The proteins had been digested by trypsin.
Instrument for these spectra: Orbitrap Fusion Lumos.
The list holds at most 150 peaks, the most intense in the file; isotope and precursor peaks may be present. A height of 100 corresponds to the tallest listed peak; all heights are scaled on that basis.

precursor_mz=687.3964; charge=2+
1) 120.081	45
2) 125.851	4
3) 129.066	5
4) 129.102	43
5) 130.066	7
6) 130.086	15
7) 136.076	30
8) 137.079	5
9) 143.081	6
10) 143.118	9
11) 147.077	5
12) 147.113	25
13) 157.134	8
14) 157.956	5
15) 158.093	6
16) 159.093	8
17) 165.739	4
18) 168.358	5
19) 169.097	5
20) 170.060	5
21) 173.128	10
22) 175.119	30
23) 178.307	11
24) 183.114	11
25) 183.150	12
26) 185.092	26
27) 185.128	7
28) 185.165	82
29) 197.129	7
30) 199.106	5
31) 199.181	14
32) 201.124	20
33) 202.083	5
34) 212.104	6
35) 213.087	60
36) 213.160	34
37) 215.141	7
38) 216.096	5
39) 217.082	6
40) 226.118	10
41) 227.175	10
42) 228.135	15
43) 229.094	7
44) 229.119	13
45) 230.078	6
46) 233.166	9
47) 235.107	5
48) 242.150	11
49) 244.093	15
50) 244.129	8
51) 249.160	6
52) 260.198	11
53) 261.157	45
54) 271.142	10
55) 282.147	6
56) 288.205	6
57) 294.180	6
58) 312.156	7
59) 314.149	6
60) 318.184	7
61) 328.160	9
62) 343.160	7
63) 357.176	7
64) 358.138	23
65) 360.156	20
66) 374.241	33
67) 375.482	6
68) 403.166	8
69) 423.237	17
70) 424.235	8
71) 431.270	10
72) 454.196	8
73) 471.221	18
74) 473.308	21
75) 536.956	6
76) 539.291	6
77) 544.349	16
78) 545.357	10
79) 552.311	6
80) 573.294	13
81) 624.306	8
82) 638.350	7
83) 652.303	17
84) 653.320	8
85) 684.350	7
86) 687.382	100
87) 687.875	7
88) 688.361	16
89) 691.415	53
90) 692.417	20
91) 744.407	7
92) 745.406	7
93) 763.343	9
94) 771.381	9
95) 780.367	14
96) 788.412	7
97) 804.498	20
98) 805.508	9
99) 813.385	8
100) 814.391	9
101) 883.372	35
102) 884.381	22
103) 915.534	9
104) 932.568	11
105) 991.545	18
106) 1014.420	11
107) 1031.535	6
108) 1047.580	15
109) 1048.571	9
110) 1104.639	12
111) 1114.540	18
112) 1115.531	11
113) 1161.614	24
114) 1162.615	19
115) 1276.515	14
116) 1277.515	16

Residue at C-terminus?
That is lysine (K).

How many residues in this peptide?
Its length is 12 residues.

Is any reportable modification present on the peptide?
No, there is none to report.

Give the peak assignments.
immonium F = 120.081 | y1-H2O = 129.102 | y1-NH3 = 130.086 | y1 = 147.113 | a2 = 185.165 | b2 = 213.160 | y2-NH3 = 244.129 | y2 = 261.157 | int. FAV = 318.184 | int. LND = 343.160 | int. DQI = 357.176 | int. NDQ = 358.138 | y3 = 374.241 | int. LNDQ = 471.221 | y4 = 473.308 | y5 = 544.349 | y5 isotope = 545.357 | y6 = 691.415 | y6 isotope = 692.417 | y7 = 804.498 | y7 isotope = 805.508 | y8-NH3 = 915.534 | y8 = 932.568 | y9 = 1047.580 | y10 = 1161.614 | y10 isotope = 1162.615

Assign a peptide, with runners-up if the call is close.
VLNDQIFAVLNK, confident, 99%

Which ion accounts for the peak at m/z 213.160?
Ion: b2. m/z: 213.160. Corresponds to the first 2 residues (VL), charge 1+.